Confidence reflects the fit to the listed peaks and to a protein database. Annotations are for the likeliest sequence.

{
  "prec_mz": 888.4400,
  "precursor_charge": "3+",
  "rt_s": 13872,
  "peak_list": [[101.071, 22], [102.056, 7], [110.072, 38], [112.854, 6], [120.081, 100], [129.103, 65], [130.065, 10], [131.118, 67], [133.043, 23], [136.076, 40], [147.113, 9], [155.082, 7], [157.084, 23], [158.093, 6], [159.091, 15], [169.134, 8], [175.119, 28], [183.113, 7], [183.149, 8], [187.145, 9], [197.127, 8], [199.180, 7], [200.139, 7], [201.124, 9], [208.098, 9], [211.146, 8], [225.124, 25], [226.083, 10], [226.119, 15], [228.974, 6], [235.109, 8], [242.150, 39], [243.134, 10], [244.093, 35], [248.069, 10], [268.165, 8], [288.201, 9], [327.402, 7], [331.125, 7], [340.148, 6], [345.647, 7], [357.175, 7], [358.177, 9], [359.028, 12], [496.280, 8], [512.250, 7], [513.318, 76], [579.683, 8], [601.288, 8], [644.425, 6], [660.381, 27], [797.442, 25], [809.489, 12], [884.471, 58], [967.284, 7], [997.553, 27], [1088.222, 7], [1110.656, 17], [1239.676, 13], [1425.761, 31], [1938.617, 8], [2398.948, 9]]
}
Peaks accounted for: 101.071 -> imm. Q, 102.056 -> imm. E, 110.072 -> imm. H, 120.081 -> imm. F, 133.043 -> imm. C(cam), 158.093 -> y1-NH3, 159.091 -> imm. W, 175.119 -> y1, 183.113 -> int LS-H2O, 201.124 -> int LS, 225.124 -> b2-NH3, 226.119 -> int PQ, 235.109 -> int SF, 242.150 -> b2, 243.134 -> int EL, 244.093 -> int QD, 248.069 -> int C[+57.0215]S, 288.201 -> y2, 331.125 -> int QDS, 340.148 -> b3-NH3, 357.175 -> b3, 496.280 -> y4-NH3, 513.318 -> y4, 660.381 -> y5, 797.442 -> y6, 884.471 -> y7, 997.553 -> y8, 1110.656 -> y9, 1239.676 -> y10, 1425.761 -> y11
What it could be:
- LQDSFC[+57.0215]SGQTLWELLSHFPQIR picked at isotope +1, probability 85%
Calculated monoisotopic mass: 2661.3010 Da | Matched intensity: 63% | Protein: Tether containing UBX domain for GLUT4 (ASPSCR1, Q9BZE9) | Position in protein: 104-125 | Precursor neutral mass: 2662.298 Da (M+1 peak) | Order not shown by the fragments: L1-Q2, S4-L11, P19-Q20

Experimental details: Sample: Homo sapiens. PBMCs cultured untreated; cytoplasmic protein fraction isolated, digested and analysed by LC-MS/MS on a Q Exactive high-resolution mass spectrometer. The protease here was trypsin. Fragmentation by HCD.